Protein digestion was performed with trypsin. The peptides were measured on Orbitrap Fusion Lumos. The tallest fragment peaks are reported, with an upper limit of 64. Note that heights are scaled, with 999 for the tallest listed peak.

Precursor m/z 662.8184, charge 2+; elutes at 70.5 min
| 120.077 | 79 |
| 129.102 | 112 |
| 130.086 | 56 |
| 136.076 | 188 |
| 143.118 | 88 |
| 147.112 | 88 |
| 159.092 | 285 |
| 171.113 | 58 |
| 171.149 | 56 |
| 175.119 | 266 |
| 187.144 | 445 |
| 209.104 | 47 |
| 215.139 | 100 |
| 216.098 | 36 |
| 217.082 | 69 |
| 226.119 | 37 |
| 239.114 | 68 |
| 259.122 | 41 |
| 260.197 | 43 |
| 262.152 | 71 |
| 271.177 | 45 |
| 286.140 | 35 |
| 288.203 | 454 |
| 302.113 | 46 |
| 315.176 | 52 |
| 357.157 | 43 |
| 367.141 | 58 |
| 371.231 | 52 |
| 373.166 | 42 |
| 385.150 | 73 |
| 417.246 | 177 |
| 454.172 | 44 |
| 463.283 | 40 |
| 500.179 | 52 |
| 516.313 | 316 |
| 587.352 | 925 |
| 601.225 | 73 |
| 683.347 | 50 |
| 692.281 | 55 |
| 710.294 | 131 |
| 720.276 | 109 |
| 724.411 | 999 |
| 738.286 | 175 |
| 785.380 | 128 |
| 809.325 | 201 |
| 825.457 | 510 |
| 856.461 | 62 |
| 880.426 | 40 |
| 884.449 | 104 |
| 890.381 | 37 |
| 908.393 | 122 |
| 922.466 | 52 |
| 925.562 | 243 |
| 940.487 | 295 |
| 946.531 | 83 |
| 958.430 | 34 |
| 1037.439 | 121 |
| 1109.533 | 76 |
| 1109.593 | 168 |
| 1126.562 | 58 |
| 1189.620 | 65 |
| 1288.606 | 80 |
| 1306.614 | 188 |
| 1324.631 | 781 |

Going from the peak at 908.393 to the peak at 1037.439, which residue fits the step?
With a residue mass of 129.043, glutamate (E) matches the gap of 129.046.

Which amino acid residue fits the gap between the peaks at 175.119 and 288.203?
Between the peaks lies a gap of 113.084, matching leucine or isoleucine (L/I), for which the residue mass is 113.084.

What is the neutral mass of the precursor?
The m/z less the proton mass (1.00728), all multiplied by 2, is 1323.622 Da.

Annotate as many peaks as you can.
- 143.12: int(AV-CO)
- 159.09: W immonium
- 171.11: int(AV)
- 175.12: y1
- 209.10: int(HA)
- 217.08: int(DT)
- 239.11: int(TH)
- 271.18: y2-NH3
- 288.20: y2
- 302.11: int(WD)
- 357.16: a3
- 367.14: b3-H2O
- 385.15: b3
- 417.25: y3
- 500.18: b4
- 516.31: y4
- 587.35: y5
- 601.23: b5
- 710.29: a6
- 720.28: b6-H2O
- 724.41: y6
- 738.29: b6
- 809.33: b7
- 825.46: y7
- 890.38: b8-H2O
- 908.39: b8
- 922.47: y8-H2O
- 940.49: y8
- 1037.44: b9
- 1109.53: y9-NH3
- 1126.56: y9
- 1324.63: p

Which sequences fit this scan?
[Gln->pyro-Glu]-QSWDTHAVELR
Posterior probability: 99%

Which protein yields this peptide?
Phosphatidylcholine transfer protein (g.27049, A0A1B6F373, Cuerna arida), residues 255 to 265.